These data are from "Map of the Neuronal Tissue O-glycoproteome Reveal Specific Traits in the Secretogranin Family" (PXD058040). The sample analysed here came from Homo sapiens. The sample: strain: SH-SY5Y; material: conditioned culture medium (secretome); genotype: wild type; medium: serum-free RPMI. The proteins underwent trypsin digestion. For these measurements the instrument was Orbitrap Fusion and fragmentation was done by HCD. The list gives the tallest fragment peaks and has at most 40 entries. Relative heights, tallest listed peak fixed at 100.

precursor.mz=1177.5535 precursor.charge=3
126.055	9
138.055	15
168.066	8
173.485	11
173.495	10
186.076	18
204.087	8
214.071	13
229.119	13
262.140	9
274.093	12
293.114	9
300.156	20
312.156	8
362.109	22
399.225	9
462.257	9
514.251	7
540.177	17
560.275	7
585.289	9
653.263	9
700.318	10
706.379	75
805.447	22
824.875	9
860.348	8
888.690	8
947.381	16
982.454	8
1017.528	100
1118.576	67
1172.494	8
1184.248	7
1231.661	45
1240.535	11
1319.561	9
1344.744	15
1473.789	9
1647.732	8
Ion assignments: 229.119 = b2; 262.140 = y2; 293.114 = internal YE; 300.156 = b3; 312.156 = internal PDV; 399.225 = b4; 462.257 = y4; 514.251 = b5; 540.177 = internal C[Carbamidomethyl]SYE; 560.275 = internal PFTVD; 585.289 = b6; 700.318 = b7; 706.379 = y6; 805.447 = y7; 860.348 = b8; 947.381 = b9; 1017.528 = y9; 1118.576 = y10; 1172.494 = b11; 1231.661 = y11; 1319.561 = b12; 1344.744 = y12; 1473.789 = y13; 1647.732 = b15
First choice: VEAVDADC[Carbamidomethyl]SPQFSQIC[Carbamidomethyl]SYEIITPDVPFTVDK (very strong)
Elemental formula: C155H236N36O54S2 | Calculated monoisotopic mass: 3529.6269 Da | Mass error: +3.3 ppm | Explained intensity: 74% | Bonds covered: 20 of 30 | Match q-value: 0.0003 | Measured neutral mass: 3529.639 Da